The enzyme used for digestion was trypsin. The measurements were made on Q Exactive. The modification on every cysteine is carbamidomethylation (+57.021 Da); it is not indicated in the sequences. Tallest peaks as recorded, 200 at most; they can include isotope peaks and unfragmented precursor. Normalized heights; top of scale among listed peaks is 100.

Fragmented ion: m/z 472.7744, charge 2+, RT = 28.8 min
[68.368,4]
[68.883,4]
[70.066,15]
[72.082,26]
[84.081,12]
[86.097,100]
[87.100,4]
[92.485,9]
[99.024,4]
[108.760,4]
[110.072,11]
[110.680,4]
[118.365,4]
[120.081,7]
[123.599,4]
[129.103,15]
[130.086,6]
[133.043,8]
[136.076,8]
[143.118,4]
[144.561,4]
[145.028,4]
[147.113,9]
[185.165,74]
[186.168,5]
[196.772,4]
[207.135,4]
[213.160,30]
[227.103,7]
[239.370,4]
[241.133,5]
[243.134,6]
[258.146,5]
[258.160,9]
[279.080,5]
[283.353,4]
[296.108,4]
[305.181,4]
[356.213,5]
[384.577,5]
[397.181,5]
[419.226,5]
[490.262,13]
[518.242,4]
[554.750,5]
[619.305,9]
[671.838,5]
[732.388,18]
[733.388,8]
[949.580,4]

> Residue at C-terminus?
The residue is lysine (K).

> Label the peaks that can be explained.
147.113 → y1 +K
305.181 → y3 +GT
419.226 → y4 +N
490.262 → y5 +A
619.305 → y6 +E
732.388 → y7 +L
213.160 → b2 +IV
129.103 → y1-H2O
130.086 → y1-NH3
185.165 → a2
243.134 → int LE
72.082 → imm V
84.081 → imm K-NH3
86.097 → imm L/I
87.100 → imm L/I iso1
186.168 → a2 iso1
733.388 → y7 iso1

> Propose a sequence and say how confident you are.
IVLEANGTK (99%)